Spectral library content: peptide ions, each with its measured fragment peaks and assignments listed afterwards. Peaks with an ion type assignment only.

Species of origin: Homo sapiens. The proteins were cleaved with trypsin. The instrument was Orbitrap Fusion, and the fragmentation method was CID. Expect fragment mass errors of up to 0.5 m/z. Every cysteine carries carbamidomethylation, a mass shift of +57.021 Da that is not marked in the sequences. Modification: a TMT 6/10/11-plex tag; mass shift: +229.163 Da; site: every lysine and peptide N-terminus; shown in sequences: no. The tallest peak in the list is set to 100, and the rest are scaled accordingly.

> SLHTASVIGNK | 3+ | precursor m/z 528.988
370.32 14 b(5)^2+
376.32 8 y(1)
404.93 16 b(6)-18^2+
413.90 16 b(6)^2+
454.42 90 b(7)-18^2+
463.26 32 b(7)^2+
490.36 24 y(2)
491.24 4 y(2) M+1
510.01 3 y(8)^2+
519.99 100 b(8)^2+
523.05 20 p-18^3+
547.33 72 y(3)
567.27 3 b(3)
605.52 6 b(10)^2+
660.50 34 y(4)
661.46 9 y(4) M+1
Match probability: 0.99

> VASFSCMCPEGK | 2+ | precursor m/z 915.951
301.26 15 a(1)
329.25 29 b(1)
376.23 10 y(1)
400.26 29 b(2)
433.29 64 y(2)
487.29 23 b(3)
562.29 8 y(3)
606.37 12 a(4)
616.29 11 b(4)-18
634.48 16 b(4)
659.49 100 y(4)
721.46 26 b(5)
819.40 37 y(5)
853.45 15 a(6)
881.37 35 b(6)
882.53 10 b(6) M+1
907.03 37 p-18^2+
950.52 24 y(6)
1012.49 28 b(7)
1110.48 26 y(7)
1144.57 22 a(8)
1172.55 77 b(8)
1173.52 11 b(8) M+1
1197.56 58 y(8)
1198.52 8 y(8) M+1
1344.59 20 y(9)
1398.62 36 b(10)
1431.67 35 y(10)
1432.75 7 y(10) M+1
1502.72 52 y(11)
Match probability: 0.99

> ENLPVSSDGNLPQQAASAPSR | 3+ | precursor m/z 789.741
341.14 6 y(3)-18
359.19 100 y(3) or b(1)
430.23 31 y(4)
506.93 59 y(10)^2+
517.27 34 y(5)
518.37 8 y(5) M+1
563.56 9 y(11)^2+
586.43 30 b(3)
587.41 8 b(3) M+1
588.18 13 y(6)
620.63 9 y(12)^2+
659.45 6 y(7)
678.30 46 b(11)^2+
782.47 25 b(5)
783.48 6 b(5) M+1
855.08 7 b(14)^2+
869.57 7 b(6)
890.65 59 b(15)^2+
917.18 18 b(16)-18^2+
926.06 93 b(16)^2+
969.72 32 b(17)^2+
995.90 75 b(18)-18^2+ or y(20)-18^2+
1005.15 24 y(20)^2+ or b(18)^2+
1012.51 64 y(10)
1013.56 27 y(10) M+1
1107.65 8 y(11)-18
1242.66 12 b(10)
1355.79 40 b(11)
1356.73 17 b(11) M+1
Match probability: 0.99

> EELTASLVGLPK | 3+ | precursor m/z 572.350
376.29 15 y(1)
377.31 5 y(1) M+1
473.32 81 y(2)
474.26 16 y(2) M+1
478.41 10 b(7)-18^2+
487.30 12 b(7)^2+
536.96 43 b(8)^2+
565.26 18 b(9)^2+
586.39 5 y(3)
601.40 3 b(3)
622.03 100 b(10)^2+
643.46 16 y(4)
644.43 3 y(4) M+1
773.41 3 b(5)
1129.64 4 b(9)
Match probability: 0.99

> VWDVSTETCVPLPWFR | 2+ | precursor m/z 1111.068
329.38 12 b(1)
515.39 8 b(2)
588.34 10 y(4)-17 or y(9)^2+
605.27 25 y(4)
606.23 7 y(4) M+1
630.37 100 b(3)
631.49 33 b(3) M+1
729.51 18 b(4)
730.49 11 b(4) M+1
798.39 12 b(5)-18 or y(6)-17
815.51 82 y(6)
914.71 19 y(7)
917.43 14 b(6)
1018.73 7 a(7)
1028.54 7 b(7)-18
1046.52 30 b(7)
1047.54 14 b(7) M+1
1074.57 8 y(8)
1102.42 15 p-18^2+
1147.56 8 b(8)
1175.70 31 y(9)
1176.65 26 y(9) M+1
1289.57 11 b(9)-18
1290.73 9 b(9)-18 M+1
1304.68 13 y(10)
1305.81 10 y(10) M+1
1307.66 24 b(9)
1308.65 10 b(9) M+1
1405.83 17 y(11)
1406.72 53 b(10)
1407.72 24 b(10) M+1
1492.78 45 y(12)
1493.80 30 y(12) M+1
1591.91 78 y(13)
1592.85 44 y(13) M+1
1616.80 19 b(12)
1617.87 12 b(12) M+1
1706.85 13 y(14)
1892.85 20 y(15)
Match probability: 0.99